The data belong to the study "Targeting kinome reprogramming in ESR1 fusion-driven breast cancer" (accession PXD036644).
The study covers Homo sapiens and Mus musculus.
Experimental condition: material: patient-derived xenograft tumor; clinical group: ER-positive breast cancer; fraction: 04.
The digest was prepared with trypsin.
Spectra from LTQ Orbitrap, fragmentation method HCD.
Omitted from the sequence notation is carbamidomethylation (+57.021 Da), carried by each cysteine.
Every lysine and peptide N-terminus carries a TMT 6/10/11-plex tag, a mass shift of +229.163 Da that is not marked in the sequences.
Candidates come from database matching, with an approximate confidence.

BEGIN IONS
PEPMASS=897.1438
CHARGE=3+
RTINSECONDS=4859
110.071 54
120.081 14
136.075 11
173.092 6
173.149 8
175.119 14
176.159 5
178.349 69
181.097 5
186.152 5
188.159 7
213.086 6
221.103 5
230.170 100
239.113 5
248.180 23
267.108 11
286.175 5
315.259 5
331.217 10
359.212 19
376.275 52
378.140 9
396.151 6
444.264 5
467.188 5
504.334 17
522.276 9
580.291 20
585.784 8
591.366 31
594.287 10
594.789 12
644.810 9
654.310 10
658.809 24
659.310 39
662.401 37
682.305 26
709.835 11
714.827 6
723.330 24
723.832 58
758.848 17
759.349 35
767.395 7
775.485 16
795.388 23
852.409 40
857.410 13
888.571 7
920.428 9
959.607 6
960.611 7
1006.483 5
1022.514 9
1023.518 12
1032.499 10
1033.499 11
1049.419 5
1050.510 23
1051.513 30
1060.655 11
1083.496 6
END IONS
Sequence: EYCLGPTHEEAITALIASQK
Confidence: 99%
Mods: only the fixed ones; Molecular formula: C113[13C]8H195N27[15N]2O37S; Monoisotopic mass: 2688.4198 Da; Explained intensity: 65%; Cleavages seen: 18 of 19; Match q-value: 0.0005; Species: Homo sapiens; Observed mass: 2688.410 Da
Fragment annotation:
110.071: imm. H
136.075: imm. Y
173.092: internal-TA
221.103: internal-TH-H2O
230.170: whole tag
239.113: internal-TH
267.108: internal-HE
286.175: internal-AIT
331.217: a1
359.212: b1
376.275: y1
378.140: internal-HEE-H2O
396.151: internal-HEE
467.188: internal-HEEA
504.334: y2
522.276: b2
591.366: y3
594.287: b8++
594.789: b8++ isotope
654.310: a3
658.809: b9++
662.401: y4
682.305: b3
723.330: b10++
758.848: b11++
767.395: a4
775.485: y5
795.388: b4
852.409: b5
888.571: y6
959.607: y7
960.611: y7 isotope
1022.514: a7
1023.518: a7 isotope
1032.499: b7-H2O
1033.499: b7-H2O isotope
1050.510: b7
1051.513: b7 isotope
1060.655: y8